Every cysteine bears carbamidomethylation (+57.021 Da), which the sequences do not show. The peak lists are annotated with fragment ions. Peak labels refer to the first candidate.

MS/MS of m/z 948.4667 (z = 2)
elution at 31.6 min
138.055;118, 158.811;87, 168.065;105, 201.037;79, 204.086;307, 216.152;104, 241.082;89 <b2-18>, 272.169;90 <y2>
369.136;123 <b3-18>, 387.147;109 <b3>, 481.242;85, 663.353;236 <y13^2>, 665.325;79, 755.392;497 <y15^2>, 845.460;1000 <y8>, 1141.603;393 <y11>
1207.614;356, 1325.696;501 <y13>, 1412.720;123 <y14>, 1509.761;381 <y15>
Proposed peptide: EEQPSPSPAQPGPPPQPR
Confidence: 90%
Chemical formula: C82H126N24O28
Theoretical neutral mass: 1894.9173 Da
Error: +0.8 ppm
Explained intensity: 73%
Bond coverage: 6 of 17
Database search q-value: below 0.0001
Measured neutral mass: 1894.919 Da
Order not fixed by the main ion series: E1-Q3, P6-S7, P8-Q10, P11-Q16, P17-R18

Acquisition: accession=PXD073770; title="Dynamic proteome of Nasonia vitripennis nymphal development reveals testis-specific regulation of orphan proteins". Source species: Nasonia vitripennis. The protein sample was treated with trypsin for digestion. Spectra were acquired on Q Exactive HF.